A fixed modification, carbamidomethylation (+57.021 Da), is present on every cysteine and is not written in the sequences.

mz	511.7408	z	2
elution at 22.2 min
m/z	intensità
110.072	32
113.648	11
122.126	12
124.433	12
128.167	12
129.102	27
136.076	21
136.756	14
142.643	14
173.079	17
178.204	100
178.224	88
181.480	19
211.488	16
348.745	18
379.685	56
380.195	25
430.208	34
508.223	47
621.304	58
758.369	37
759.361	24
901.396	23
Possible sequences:
- YTHLSCNK, 0.99
Calculated mass: 1021.4651 Da
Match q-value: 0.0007
Peaks accounted for: {"508.223": "y4", "621.304": "y5", "758.369": "y6", "379.685": "y6(2+)", "430.208": "y7(2+)", "129.102": "y1-H2O", "110.072": "Imm-H", "136.076": "Imm-Y"}

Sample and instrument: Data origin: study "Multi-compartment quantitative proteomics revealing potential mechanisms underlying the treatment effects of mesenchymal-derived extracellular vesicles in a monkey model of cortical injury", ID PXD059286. The sample was sourced from Macaca mulatta. Recorded for this sample: material: depleted plasma; health: cortical injury of primary motor cortex; time: 14 days after injury (before second infusion). The proteins underwent trypsin digestion. The spectra come from Orbitrap Fusion Lumos, and fragmentation was by HCD.